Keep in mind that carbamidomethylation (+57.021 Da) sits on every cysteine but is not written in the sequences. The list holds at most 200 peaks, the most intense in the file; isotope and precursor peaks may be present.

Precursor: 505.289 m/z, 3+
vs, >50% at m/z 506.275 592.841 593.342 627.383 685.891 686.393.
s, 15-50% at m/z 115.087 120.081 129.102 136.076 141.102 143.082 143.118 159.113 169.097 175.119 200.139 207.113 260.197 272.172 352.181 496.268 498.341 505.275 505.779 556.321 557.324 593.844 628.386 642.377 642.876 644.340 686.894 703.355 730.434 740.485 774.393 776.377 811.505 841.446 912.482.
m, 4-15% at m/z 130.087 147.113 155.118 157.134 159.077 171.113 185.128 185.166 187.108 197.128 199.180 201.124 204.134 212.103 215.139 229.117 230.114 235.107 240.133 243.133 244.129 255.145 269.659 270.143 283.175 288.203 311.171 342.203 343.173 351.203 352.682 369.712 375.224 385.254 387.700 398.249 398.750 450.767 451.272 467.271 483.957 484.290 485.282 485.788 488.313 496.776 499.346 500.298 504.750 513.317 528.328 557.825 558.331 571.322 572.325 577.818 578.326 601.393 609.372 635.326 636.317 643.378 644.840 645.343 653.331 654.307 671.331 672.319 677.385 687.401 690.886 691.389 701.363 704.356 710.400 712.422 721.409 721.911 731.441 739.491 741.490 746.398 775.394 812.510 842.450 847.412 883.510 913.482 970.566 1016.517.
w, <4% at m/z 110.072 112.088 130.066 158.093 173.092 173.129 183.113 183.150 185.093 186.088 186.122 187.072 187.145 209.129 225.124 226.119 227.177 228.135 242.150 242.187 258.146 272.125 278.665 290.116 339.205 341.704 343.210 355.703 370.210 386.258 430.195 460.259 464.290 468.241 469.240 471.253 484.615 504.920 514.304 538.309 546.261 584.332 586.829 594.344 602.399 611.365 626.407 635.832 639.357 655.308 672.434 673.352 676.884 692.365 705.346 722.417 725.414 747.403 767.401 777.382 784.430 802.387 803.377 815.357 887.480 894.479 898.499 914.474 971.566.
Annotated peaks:
627.383 → y5
556.321 → b6
498.341 → y4
774.393 → b8
175.119 → y1
352.181 → b7++
703.355 → b7
811.505 → y7
272.172 → y2
628.386 → y5 isotope
385.254 → y3
775.394 → b8 isotope
483.957 → precursor-CH4SO+++
255.145 → y2-NH3
746.398 → a8
387.700 → b8++
499.346 → y4 isotope
398.249 → b4
812.510 → y7 isotope
485.282 → b5
704.356 → b7 isotope
269.659 → b6-H2O++
1016.517 → b10
467.271 → b5-H2O
609.372 → y5-H2O
528.328 → a6
352.682 → b7++ isotope
484.290 → precursor-CH4SO+++ isotope
710.400 → b8-CH4SO
343.173 → b7-H2O++
158.093 → y1-NH3
386.258 → y3 isotope
290.116 → AM[Oxidation]A internal
242.150 → GAL internal
887.480 → b9
639.357 → b7-CH4SO
538.309 → b6-H2O
747.403 → a8 isotope
112.088 → immonium R-NH3
278.665 → b6++
Proposed peptide: RGALSAM[Oxidation]ALELLPR - almost certain, 99%
Mods: oxidation on M7; Share of listed intensity explained: 22%; Bond coverage: 10 of 13; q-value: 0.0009; Measured neutral mass: 1512.845 Da; Order taken from the database: R1-L4

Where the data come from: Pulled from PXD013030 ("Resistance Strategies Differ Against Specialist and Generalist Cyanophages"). Recorded for this sample: organism: Synechococcus; treatment: cyanophage infection. The peptides result from digestion with trypsin. Instrument: Q Exactive; fragmentation: HCD.